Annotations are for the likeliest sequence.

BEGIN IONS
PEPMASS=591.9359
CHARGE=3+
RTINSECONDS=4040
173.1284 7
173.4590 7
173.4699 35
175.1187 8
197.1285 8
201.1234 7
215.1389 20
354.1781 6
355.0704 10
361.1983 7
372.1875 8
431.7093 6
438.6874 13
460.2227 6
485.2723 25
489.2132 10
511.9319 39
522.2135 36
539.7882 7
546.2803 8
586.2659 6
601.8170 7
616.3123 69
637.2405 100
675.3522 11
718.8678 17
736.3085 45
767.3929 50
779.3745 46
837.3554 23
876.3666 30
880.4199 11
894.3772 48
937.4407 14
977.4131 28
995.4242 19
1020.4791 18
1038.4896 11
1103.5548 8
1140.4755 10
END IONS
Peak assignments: 175.1187 is y1 +R, 361.1983 is y2 +W, 522.2135 is y3 +C(+58.01), 637.2405 is y4 +D, 736.3085 is y5 +V, 837.3554 is y6 +T, 894.3772 is y7 +G, 995.4242 is y8 +T, 372.1875 is b4, 485.2723 is b5 +I, 616.3123 is b6 +M, 779.3745 is b7 +Y, 880.4199 is b8 +T, 937.4407 is b9 +G, 1038.4896 is b10 +T, 876.3666 is y7-H2O, 438.6874 is y7-H2O++, 977.4131 is y8-H2O, 489.2132 is y8-H2O++, 1140.4755 is y9-H2O, 354.1781 is b4-H2O, 431.7093 is b8-H2O++, 460.2227 is b9-H2O++, 1020.4791 is b10-H2O, 586.2659 is parent-NH3+++, 173.1284 is int(TV-CO), 201.1234 is int(TV)
Peptide: KGADIMYTGTVDC(+58.01)WR (confidence 0.99)
Monoisotopic mass: 1772.7862 Da; Precursor error: -0.2 ppm; Share of listed intensity explained: 73%; Backbone bonds with an ion: 11 of 14; Protein match: ADP/ATP translocase (SLC25A4, A0A4X1VRN7); Location: 245-259; Observed mass: 1772.786 Da

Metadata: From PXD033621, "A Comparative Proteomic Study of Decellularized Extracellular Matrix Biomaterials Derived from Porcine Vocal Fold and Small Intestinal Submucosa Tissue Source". The material is from Sus scrofa. Experimental condition: material: vocal fold; treatment: native (not decellularized). Digestion: trypsin. Note that the instrument was Orbitrap Fusion.